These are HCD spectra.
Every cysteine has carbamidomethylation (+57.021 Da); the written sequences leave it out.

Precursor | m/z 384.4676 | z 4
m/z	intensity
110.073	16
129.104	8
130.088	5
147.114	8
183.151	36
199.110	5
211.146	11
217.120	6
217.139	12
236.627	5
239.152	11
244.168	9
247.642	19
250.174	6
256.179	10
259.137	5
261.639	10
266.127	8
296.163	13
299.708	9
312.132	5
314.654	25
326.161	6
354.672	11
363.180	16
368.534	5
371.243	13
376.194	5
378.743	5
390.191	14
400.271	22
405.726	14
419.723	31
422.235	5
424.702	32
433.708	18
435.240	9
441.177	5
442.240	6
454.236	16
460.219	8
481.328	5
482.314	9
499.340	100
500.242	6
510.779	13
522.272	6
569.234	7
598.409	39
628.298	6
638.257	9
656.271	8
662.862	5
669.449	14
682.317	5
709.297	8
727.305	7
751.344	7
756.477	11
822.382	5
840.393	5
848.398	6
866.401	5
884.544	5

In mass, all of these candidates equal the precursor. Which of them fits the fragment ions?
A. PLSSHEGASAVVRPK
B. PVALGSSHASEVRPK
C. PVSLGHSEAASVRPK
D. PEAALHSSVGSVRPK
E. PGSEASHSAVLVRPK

It is A, PLSSHEGASAVVRPK.

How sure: 99%
Fragment matches:
110.07 Imm-H
129.10 y1-H2O+
130.09 y1-NH3+
147.11 y1+
183.15 a2+
211.15 b2+
244.17 y2+
250.17 y4++
256.18 int VR
261.64 b5++
299.71 y5++
312.13 int SSH
326.16 b6++
354.67 b7++
378.74 y7++
390.19 b8++
400.27 y3+
424.70 b9-H2O++
433.71 b9++
441.18 int SSHE
442.24 y13+++
460.22 b10-H2O++
481.33 y4-H2O+
482.31 y4-NH3+
499.34 y4+
522.27 b5+
598.41 y5+
662.86 y13++
669.45 y6+
756.48 y7+
848.40 b9-H2O+
866.40 b9+
884.54 y9+